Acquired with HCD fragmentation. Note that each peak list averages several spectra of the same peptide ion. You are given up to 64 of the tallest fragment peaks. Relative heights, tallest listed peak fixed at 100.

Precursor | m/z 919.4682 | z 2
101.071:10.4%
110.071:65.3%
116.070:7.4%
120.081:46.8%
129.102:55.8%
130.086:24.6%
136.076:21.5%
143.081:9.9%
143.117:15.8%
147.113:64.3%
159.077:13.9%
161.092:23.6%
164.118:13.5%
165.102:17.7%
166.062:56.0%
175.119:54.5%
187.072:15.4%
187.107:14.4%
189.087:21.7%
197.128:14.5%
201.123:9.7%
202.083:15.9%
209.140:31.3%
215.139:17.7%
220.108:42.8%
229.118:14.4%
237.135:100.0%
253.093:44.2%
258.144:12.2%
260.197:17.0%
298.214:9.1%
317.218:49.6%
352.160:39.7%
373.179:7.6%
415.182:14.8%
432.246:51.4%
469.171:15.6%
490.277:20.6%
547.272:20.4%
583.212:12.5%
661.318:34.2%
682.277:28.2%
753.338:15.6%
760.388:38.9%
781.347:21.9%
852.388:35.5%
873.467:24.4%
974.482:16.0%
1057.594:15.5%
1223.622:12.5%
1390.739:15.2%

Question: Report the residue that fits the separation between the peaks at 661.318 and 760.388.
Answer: Observed difference: 99.070. Matching residue: valine (V). Residue mass: 99.068.

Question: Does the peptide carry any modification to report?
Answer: Reportable modification: yes; deamidation on N14.

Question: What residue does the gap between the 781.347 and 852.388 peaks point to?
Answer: Difference 71.041, in line with alanine (A) (residue mass 71.037).

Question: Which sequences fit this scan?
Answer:
1. VHDTDNVAIIVNDN[Deamidated]GLK (firm, 99%)

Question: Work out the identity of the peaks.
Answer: 110.071 -> imm. H, 129.102 -> y1-H2O, 130.086 -> y1-NH3, 147.113 -> y1, 209.140 -> a2, 237.135 -> b2, 253.093 -> internal HD, 260.197 -> y2, 298.214 -> internal AII, 317.218 -> y3, 352.160 -> b3, 432.246 -> y4, 469.171 -> internal HDTD, 547.272 -> y5, 661.318 -> y6, 682.277 -> b6, 760.388 -> y7, 781.347 -> b7, 852.388 -> b8, 873.467 -> y8, 1057.594 -> y10

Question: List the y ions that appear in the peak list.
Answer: y1, y2, y3, y4, y5, y6, y7, y8 and y10.